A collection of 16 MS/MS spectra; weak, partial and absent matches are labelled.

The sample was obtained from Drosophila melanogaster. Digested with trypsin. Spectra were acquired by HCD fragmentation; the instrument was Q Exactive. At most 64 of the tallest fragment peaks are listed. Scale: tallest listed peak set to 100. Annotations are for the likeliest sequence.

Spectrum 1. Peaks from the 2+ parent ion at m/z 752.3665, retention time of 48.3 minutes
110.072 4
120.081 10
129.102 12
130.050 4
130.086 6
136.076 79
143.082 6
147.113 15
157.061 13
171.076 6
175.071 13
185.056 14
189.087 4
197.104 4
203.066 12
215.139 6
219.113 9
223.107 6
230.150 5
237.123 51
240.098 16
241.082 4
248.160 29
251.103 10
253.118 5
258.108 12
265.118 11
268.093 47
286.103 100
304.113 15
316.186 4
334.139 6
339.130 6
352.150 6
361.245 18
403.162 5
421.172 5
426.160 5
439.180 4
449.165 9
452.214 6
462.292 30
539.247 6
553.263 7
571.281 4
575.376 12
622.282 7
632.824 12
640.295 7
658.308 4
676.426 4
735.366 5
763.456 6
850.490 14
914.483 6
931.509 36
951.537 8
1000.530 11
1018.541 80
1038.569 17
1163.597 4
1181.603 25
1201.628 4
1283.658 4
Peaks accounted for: no assignments
First choice: unidentified

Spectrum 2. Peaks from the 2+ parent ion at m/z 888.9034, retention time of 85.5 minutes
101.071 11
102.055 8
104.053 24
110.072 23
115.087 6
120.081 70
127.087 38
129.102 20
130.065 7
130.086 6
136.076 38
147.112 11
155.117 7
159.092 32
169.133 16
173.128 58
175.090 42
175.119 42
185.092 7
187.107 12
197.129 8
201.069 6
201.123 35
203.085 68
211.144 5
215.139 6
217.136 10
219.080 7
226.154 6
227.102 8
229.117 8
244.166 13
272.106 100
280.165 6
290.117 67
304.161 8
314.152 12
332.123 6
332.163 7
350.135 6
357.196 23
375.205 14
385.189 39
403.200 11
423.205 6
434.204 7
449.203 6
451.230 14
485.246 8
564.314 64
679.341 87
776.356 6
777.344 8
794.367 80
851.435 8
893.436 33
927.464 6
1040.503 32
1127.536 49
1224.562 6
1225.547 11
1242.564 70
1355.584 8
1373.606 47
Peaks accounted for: no assignments
First choice: no reliable match

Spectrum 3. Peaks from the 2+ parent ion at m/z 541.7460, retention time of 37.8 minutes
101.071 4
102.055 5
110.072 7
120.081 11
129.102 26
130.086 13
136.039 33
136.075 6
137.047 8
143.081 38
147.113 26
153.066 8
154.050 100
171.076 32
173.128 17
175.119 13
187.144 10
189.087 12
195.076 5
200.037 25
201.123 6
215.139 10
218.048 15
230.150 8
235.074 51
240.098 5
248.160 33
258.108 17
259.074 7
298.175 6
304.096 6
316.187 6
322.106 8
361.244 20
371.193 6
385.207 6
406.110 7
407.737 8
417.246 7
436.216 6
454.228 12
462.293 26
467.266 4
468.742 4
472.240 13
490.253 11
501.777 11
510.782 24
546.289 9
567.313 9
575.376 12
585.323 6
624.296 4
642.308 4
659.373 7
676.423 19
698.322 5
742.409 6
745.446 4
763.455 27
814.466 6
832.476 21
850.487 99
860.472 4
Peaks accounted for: 175.119 y1+ +R, 417.246 y3+ +LE, 546.289 y4+ +E, 659.373 y5+ +L, 742.409 y6-CH4SO+, 259.074 b2-H2O+, 406.110 b3-H2O+, 102.055 a1+
First choice: EM(ox)M(ox)LELER (medium, 75%)

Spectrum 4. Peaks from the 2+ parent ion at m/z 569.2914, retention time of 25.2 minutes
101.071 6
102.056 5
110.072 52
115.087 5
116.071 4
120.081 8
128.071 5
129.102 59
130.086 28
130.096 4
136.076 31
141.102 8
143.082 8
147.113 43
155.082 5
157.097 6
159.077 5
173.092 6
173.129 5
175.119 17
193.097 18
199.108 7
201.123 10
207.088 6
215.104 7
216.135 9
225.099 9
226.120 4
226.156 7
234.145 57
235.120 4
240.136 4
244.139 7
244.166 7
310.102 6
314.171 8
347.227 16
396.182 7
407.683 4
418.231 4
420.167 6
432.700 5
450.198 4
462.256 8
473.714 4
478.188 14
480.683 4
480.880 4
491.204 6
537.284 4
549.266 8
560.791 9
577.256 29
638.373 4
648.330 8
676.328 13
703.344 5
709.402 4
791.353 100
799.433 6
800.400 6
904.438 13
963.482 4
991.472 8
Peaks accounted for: no assignments
First choice: none found

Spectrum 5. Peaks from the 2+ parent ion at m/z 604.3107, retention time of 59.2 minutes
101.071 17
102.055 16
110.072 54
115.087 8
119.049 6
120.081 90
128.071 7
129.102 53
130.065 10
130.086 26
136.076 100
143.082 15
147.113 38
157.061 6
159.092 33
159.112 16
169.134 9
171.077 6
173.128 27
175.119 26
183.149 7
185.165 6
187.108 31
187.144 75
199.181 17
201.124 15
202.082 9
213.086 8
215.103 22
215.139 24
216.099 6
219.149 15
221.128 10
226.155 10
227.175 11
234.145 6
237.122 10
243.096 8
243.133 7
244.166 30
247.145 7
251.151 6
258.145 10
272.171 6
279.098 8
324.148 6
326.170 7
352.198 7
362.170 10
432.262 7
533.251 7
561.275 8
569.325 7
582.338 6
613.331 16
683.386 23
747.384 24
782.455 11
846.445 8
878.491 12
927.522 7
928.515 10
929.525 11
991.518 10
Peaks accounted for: 175.119 y1+ +R, 272.171 y2+ +P, 533.251 y4+ +NM(ox), 747.384 y6+ +TL, 846.445 y7+ +V, 215.103 b2+ +DV, 362.170 b3+ +F, 582.338 y5-CH4SO+, 683.386 y6-CH4SO+, 782.455 y7-CH4SO+, 929.525 y8-CH4SO+, 187.108 a2+, 120.081 immonium F
First choice: DVFVTLNM(ox)PR (medium, 75%)

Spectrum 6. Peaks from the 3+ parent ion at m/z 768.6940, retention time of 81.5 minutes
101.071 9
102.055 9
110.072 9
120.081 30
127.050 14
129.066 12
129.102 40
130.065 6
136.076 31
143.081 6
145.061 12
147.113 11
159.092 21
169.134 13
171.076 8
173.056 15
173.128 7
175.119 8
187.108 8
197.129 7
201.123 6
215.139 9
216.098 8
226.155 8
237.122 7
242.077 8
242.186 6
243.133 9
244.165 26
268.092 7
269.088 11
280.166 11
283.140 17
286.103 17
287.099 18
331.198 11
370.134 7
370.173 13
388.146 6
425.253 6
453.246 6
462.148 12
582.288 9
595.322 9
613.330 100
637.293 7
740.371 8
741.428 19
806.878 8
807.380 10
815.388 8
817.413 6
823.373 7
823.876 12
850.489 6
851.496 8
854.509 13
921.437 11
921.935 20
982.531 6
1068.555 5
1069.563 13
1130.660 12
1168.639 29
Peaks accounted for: no assignments
First choice: unidentified

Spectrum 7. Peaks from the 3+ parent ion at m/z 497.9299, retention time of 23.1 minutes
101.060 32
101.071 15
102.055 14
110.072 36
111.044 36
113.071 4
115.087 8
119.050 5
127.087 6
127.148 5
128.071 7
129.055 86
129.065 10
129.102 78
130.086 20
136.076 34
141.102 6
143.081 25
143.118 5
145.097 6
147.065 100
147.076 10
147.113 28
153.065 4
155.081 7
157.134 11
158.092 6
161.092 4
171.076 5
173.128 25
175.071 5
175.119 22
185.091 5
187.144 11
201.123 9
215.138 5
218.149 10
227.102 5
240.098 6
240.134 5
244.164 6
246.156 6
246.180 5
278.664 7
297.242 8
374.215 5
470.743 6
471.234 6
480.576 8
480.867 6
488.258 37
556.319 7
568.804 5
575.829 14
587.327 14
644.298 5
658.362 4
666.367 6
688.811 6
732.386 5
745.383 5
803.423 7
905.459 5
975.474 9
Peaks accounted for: 175.119 y1+ +R, 246.156 y2+ +A, 374.215 y3+ +Q, 488.258 y4+ +N, 587.327 y5+ +V, 658.362 y6+ +A, 175.071 b2+ +SS, 905.459 b9+, 158.092 y1-NH3+, 471.234 y4-NH3+, 147.076 a2+, 101.071 immonium Q, 102.055 immonium E
First choice: SSTLKTESAVNQAR (fairly high, 90%)
Elemental formula: C60H106N20O24; Explained intensity: 16%

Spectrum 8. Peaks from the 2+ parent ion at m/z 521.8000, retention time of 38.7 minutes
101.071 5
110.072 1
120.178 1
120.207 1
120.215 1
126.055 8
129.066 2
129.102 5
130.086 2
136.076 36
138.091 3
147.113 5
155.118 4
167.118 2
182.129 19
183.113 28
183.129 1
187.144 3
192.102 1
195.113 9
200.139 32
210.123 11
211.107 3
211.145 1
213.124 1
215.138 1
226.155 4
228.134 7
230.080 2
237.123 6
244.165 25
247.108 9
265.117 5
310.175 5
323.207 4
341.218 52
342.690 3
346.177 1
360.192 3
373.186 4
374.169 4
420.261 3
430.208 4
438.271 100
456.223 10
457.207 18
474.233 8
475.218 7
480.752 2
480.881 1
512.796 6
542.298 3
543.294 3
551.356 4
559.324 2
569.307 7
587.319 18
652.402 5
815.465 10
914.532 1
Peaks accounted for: no assignments
First choice: unknown

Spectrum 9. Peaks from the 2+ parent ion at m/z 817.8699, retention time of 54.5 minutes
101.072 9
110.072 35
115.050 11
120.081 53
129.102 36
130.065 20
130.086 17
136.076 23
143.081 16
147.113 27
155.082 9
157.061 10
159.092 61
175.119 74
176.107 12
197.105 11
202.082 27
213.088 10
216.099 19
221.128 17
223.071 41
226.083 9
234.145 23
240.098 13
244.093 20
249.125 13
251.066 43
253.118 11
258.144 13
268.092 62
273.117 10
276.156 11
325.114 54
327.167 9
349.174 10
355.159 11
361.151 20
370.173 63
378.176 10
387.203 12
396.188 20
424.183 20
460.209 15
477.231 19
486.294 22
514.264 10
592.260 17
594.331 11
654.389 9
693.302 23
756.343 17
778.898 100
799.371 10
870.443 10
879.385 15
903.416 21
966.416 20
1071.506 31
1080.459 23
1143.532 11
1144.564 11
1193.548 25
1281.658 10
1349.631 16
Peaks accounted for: 147.113 y1+ +K, 594.331 y5+, 870.443 y7+ +FE, 1143.532 y10+ +ASD, 249.125 b2+ +FT, 129.102 y1-H2O+, 130.086 y1-NH3+, 221.128 a2+, 101.072 immonium Q, 120.081 immonium F, 136.076 immonium Y
First choice: FTNEASDFEGQYVK (medium, 70%)

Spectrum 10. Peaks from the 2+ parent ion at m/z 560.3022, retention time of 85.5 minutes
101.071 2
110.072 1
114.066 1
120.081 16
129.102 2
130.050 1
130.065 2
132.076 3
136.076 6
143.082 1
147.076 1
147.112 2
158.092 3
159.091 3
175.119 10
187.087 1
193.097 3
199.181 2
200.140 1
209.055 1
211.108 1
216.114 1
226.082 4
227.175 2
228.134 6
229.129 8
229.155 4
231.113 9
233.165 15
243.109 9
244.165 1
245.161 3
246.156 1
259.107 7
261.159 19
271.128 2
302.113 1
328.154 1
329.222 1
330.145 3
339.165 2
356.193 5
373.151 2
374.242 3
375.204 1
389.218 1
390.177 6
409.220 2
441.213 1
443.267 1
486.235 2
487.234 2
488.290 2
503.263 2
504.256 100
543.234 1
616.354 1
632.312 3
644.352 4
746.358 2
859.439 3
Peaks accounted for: 147.112 y1+ +K, 261.159 y2+ +N, 389.218 b3+ +KM(ox)I, 503.263 b4+ +N, 859.439 b7+ +NNK, 129.102 y1-H2O+, 259.107 b2-NH3+, 486.235 b4-NH3+
First choice: KM(ox)INNNKNK (very low, 35%)

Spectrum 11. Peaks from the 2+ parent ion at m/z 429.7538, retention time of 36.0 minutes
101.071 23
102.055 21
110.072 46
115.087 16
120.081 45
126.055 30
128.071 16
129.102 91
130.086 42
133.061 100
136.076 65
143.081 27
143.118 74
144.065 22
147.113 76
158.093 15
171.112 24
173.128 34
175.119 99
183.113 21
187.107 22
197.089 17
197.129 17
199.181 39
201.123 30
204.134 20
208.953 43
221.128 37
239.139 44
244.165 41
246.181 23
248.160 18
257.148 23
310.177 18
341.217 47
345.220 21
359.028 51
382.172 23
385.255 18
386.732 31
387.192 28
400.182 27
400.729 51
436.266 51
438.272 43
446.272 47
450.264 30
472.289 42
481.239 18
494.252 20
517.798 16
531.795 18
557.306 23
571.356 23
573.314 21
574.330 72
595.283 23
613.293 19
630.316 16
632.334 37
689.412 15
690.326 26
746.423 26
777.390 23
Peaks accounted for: 175.119 y1+ +R, 632.334 y5+, 158.093 y1-NH3+, 199.181 a2+, 101.071 immonium Q, 102.055 immonium E
First choice: LLLESQR (very low, 15%) or IILESQR (very low, 15%)
Mass alone cannot separate the I and L versions.

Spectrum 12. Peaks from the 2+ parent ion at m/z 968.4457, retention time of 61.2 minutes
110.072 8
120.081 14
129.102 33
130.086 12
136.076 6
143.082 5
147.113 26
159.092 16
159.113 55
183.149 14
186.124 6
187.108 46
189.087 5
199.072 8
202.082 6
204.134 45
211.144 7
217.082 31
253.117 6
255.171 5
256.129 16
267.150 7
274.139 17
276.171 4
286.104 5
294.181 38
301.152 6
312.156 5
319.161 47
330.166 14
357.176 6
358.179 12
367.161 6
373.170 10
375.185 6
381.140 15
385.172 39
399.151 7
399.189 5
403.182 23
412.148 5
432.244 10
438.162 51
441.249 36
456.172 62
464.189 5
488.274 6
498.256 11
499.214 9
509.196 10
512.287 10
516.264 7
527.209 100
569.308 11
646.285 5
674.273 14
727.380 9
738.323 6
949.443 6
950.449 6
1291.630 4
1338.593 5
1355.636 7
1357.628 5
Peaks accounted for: no assignments
First choice: unidentified

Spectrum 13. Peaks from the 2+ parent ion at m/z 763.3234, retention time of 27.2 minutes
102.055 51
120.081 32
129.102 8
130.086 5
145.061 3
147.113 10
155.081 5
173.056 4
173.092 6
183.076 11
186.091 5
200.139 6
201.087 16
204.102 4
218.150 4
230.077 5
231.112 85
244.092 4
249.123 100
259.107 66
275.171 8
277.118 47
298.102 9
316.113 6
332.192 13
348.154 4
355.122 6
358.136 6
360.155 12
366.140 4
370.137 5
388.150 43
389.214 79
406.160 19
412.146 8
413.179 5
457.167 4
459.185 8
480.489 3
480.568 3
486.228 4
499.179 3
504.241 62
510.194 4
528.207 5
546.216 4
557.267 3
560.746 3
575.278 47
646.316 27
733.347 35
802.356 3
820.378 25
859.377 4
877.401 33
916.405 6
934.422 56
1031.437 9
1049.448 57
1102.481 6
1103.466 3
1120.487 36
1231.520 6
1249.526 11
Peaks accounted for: no assignments
First choice: no peptide assigned

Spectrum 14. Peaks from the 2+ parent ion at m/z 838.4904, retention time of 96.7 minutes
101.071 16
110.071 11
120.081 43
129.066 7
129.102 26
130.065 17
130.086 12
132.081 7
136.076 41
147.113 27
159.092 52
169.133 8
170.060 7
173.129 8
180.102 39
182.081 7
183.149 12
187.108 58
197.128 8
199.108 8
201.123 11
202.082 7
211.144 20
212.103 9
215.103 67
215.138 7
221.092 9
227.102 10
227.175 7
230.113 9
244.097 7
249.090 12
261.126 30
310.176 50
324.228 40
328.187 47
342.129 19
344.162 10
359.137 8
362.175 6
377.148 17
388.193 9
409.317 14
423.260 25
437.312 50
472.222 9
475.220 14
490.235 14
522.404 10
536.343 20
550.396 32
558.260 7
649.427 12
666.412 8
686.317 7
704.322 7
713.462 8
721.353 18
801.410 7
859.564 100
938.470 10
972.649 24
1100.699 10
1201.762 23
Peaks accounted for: no assignments
First choice: not identified

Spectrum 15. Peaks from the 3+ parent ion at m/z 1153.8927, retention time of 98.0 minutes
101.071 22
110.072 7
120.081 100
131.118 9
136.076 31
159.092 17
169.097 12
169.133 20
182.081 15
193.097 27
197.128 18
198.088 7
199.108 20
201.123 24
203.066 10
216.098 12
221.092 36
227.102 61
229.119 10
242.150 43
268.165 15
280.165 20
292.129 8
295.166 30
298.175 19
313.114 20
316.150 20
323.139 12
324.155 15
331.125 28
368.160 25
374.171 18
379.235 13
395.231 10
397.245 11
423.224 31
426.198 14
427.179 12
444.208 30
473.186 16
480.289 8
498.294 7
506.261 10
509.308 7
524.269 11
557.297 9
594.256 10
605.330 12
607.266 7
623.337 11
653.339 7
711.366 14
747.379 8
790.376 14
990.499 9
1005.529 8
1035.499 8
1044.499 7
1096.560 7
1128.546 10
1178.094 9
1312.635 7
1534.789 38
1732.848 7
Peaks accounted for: no assignments
First choice: no reliable match

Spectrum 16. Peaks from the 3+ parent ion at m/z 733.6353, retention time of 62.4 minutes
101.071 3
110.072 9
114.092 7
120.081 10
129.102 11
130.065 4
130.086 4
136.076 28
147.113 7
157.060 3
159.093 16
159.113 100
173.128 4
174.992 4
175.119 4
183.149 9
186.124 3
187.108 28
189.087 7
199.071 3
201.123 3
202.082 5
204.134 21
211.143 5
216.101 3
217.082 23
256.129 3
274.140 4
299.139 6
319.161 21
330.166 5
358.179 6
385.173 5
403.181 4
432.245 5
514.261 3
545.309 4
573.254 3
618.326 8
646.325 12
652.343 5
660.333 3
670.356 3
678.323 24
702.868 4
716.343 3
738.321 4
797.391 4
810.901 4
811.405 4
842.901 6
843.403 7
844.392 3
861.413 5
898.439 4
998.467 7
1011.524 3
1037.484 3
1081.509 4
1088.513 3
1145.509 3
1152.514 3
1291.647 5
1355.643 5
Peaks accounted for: no assignments
First choice: no confident match